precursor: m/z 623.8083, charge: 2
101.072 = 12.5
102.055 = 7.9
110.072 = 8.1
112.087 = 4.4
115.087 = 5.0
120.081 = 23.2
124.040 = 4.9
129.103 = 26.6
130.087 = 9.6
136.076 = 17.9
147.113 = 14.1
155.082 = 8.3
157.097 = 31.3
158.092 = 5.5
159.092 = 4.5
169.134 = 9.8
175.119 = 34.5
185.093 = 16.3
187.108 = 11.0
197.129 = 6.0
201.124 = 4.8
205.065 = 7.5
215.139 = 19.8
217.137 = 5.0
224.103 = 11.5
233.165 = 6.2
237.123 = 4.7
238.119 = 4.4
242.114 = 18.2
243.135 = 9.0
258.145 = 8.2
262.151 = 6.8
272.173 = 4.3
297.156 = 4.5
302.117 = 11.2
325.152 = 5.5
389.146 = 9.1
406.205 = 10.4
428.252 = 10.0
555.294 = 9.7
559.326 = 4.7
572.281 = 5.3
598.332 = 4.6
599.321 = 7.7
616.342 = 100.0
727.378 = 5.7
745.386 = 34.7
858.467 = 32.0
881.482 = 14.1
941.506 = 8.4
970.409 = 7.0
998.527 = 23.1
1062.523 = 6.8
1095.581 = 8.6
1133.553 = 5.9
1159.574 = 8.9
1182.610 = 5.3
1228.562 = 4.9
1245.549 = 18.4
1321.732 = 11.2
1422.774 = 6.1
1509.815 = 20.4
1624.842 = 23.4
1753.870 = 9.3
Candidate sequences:
1) SPGM[Oxidation]LEPLGSSR [firm, 99%]
Modifications: oxidation on M4 | Calculated monoisotopic mass: 1245.6023 Da | Error: -0.2 ppm | Explained intensity: 58% | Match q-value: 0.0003 | From protein: Serine/arginine repetitive matrix protein 2 (SRRM2, Q9UQ35) | Position in protein: 2132-2143 | Organism: Homo sapiens | Order taken from the database: P7-L8, G9-S10
Assigned peaks: 616.342 is y6; 745.386 is y7; 175.119 is y1; 858.467 is y8; 157.097 is a2; 998.527 is y10-64; 215.139 is internal LE-28; 242.114 is b3; 185.093 is b2; 224.103 is b3-18; 302.117 is internal PGM[Oxidation]; 406.205 is y4; 389.146 is b4; 243.135 is internal LE; 1159.574 is y11; 1095.581 is y11-64; 941.506 is y9-64; 155.082 is internal PG; 258.145 is internal LGS; 102.055 is E immonium; 599.321 is y6-17; 205.065 is internal GM[Oxidation]; 262.151 is y2; 1062.523 is y10; 727.378 is y7-18; 325.152 is b4-64; 158.092 is y1-17; 598.332 is y6-18; 112.087 is R-17 immonium

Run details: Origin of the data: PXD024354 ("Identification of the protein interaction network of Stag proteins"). This sample is of Homo sapiens origin. For digestion, trypsin was used. Acquisition was done on Q Exactive. The peak lists were processed by MaxQuant, which moves fragments of known charge to their 1+ m/z.